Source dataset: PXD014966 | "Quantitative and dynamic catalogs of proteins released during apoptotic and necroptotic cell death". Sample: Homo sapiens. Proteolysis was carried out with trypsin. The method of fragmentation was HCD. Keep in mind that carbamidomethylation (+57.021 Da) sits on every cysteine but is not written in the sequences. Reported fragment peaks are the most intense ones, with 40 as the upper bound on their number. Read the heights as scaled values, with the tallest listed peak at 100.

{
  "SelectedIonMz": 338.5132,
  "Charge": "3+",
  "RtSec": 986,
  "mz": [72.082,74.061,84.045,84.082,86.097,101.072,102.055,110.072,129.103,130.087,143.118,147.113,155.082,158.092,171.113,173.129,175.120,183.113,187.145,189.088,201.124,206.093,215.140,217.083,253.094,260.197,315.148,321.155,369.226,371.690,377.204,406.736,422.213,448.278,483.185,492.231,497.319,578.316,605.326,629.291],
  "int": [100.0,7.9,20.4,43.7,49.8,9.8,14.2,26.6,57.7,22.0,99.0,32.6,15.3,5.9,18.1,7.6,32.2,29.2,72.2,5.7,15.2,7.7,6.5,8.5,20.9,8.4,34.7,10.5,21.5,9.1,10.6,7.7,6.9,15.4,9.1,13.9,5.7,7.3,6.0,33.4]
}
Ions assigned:
147.113,y1
74.061,y1 2+
377.204,y3
492.231,y4
629.291,y5
315.148,y5 2+
371.690,y6 2+
422.213,y7 2+
171.113,b2
129.103,y1-H2O
130.087,y1-NH3
143.118,a2
173.129,int. VT-CO
183.113,int. VT-H2O
187.145,int. TI-CO
189.088,int. DT-CO
201.124,int. VT
215.140,int. TI
217.083,int. DT
253.094,int. HD
483.185,int. HDTE
72.082,imm V
84.045,imm E-H2O
84.082,imm K-NH3
86.097,imm L/I
102.055,imm E
110.072,imm H
Proposed peptide: AVTIHDTEK
Conf.: 0.99
Formula: C43H72N12O16
Calculated mass: 1012.5189 Da
Mass error: -1.1 ppm
Explained intensity: 83%
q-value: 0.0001
Protein: Ubiquitin-like modifier-activating enzyme 6 (UBA6, A0AVT1)
Residues: 87-95
Species: Homo sapiens
Order not fixed by the main ion series: A1-V2, T7-E8